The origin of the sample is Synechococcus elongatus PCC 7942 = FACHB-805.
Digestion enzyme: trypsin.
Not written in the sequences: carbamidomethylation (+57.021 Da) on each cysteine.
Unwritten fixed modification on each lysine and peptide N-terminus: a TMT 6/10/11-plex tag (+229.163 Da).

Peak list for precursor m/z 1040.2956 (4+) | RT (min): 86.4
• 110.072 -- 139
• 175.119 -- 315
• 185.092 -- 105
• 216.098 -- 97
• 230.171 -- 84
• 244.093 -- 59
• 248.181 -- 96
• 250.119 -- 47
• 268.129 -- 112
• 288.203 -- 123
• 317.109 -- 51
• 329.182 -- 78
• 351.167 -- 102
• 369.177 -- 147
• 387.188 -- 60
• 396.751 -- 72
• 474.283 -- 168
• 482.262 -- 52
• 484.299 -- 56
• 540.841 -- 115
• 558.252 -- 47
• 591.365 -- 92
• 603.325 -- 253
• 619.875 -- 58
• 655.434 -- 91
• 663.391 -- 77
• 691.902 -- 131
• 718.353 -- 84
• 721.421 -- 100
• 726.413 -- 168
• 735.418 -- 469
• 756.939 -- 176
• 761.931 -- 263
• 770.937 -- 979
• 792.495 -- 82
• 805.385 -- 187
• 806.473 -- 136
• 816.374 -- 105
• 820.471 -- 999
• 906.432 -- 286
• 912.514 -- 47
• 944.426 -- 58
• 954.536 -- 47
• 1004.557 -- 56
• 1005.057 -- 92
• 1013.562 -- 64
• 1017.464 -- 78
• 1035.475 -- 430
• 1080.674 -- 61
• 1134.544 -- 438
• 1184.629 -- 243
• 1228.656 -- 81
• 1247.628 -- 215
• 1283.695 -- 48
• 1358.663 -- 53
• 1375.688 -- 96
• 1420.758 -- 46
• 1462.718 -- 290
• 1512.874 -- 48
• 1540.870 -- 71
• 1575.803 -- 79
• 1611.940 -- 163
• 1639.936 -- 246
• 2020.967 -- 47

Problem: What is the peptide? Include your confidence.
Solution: TRPGVGVAITGSGSAVPSTTLSNDQLSQLVETSDEWIR (firm)

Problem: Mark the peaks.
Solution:
175.119: y1
288.203: y2
474.283: y3
603.325: y4
718.353: y5
805.385: y6
906.432: y7
1035.475: y8
1134.544: y9
1247.628: y10
1375.688: y11
1462.718: y12
1575.803: y13
484.299: b8²⁺
1080.674: b9
540.841: b9²⁺
591.365: b10²⁺
619.875: b11²⁺
663.391: b12²⁺
691.902: b13²⁺
735.418: b14²⁺
1540.870: b15
770.937: b15²⁺
1639.936: b16
820.471: b16²⁺
912.514: b18²⁺
1013.562: b20²⁺
351.167: y5-NH3²⁺
1017.464: y8-H2O
1358.663: y11-NH3
726.413: b14-H2O²⁺
761.931: b15-H2O²⁺
1004.557: b20-H2O²⁺
1005.057: b20-NH3²⁺
1512.874: a15
1611.940: a16
185.092: int PS
216.098: int SQ
244.093: int DQ
317.109: int SND
329.182: int QLS
387.188: int PSTT
230.171: tag ion

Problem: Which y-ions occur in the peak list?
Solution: y1, y2, y3, y4, y5, y6, y7, y8, y9, y10, y11, y12 and y13.